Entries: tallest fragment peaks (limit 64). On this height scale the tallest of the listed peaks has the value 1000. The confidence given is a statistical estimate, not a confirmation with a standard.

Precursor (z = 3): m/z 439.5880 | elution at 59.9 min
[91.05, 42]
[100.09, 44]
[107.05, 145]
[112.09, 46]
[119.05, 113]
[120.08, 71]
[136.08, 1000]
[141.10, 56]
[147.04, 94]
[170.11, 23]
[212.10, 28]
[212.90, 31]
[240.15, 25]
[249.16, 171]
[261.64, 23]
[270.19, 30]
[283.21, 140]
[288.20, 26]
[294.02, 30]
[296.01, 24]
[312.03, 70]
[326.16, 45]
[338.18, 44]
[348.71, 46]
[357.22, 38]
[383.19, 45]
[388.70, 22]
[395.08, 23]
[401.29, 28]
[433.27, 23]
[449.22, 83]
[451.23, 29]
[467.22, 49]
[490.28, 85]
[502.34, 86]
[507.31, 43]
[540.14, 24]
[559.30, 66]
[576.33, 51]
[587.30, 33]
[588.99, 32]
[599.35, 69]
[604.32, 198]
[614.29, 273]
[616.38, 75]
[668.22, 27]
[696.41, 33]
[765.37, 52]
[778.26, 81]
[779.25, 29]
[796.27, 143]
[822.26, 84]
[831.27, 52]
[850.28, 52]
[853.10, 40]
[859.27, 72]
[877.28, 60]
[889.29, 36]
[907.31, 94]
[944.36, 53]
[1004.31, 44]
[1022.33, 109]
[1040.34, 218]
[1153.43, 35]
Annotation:
y2	288.20
y3	401.29
y4	502.34
y5	616.38
y6 2+	357.22
b2	270.19
b4	490.28
b5	604.32
y5-NH3	599.35
y6-NH3	696.41
y6-NH3 2+	348.71
b5-NH3	587.30
a5	576.33
R-NH3 immonium	112.09
Y immonium	136.08
Best hit: RLYGNPNTLRL
Conf.: firm, 99%
Other candidates: -
PTMs: none
Calculated monoisotopic mass: 1315.7361 Da
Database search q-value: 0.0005
Precursor neutral mass: 1315.742 Da

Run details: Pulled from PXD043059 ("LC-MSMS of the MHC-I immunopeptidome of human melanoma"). Sample source (organism): Homo sapiens. Sample details: extract: MHC class I immunoprecipitated peptides. Take into account that no protease digestion was applied to these peptides. Instrument for these spectra: orbitrap.